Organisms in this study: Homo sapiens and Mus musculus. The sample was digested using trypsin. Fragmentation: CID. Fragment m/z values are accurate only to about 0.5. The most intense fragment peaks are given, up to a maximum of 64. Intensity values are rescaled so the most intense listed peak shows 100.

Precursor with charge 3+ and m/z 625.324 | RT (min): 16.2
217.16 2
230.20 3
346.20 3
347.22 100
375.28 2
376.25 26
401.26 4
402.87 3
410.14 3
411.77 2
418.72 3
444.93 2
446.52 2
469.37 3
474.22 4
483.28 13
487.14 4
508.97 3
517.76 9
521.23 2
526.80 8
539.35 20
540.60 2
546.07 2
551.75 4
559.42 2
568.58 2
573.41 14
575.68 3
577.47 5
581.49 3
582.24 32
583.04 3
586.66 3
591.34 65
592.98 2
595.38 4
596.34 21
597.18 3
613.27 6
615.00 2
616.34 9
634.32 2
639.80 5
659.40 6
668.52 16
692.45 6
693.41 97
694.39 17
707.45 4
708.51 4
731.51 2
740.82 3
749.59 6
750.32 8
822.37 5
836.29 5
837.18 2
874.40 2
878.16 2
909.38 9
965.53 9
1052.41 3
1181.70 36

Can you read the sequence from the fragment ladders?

A precursor at m/z 625.324 with charge 3+ means a neutral mass of 1872.950 Da.

The y ions, taken from the C-terminus, build up from water plus a proton (19.018):
y1 376.25: +357.23 = K(+229.16)
y2 539.35: +163.10 = Y
y3 596.34: +56.99 = G
y4 693.41: +97.07 = P
y5 822.37: +128.96 = E
y6 909.38: +87.01 = S
MH+ - last y ion: 964.58 = a gap that this step does not resolve

b ladder (N-terminus first), start = proton (1.007):
b ion 707.45: +706.44 = a gap that this step does not resolve
b ion 965.53: +258.08 = perhaps E + E
b ion 1052.41: +86.88 = S
b ion 1181.70: +129.29 = E

That gives [706.44 Da][258.08 Da]SEPGYK(tmt); these steps do not settle the rest.

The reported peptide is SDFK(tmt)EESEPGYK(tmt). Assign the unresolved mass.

Gap 706.44 -> SDFK(tmt) (706.385)
Gap 258.08 -> EE (258.085)
The whole peptide comes to 1872.951 Da, against 1872.950 measured.

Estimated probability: 0.99
Interpreted peaks:
mz,ion
376.25,y1
539.35,y2
596.34,y3
693.41,y4
347.22,y4^2
822.37,y5
909.38,y6
707.45,b4
418.72,b5^2
965.53,b6
483.28,b6^2
1052.41,b7
526.80,b7^2
1181.70,b8
591.34,b8^2
639.80,b9^2
668.52,b10^2
750.32,b11^2
521.23,y2-H2O
517.76,b7-H2O^2
582.24,b8-H2O^2
597.18,y3 M+1
694.39,y4 M+1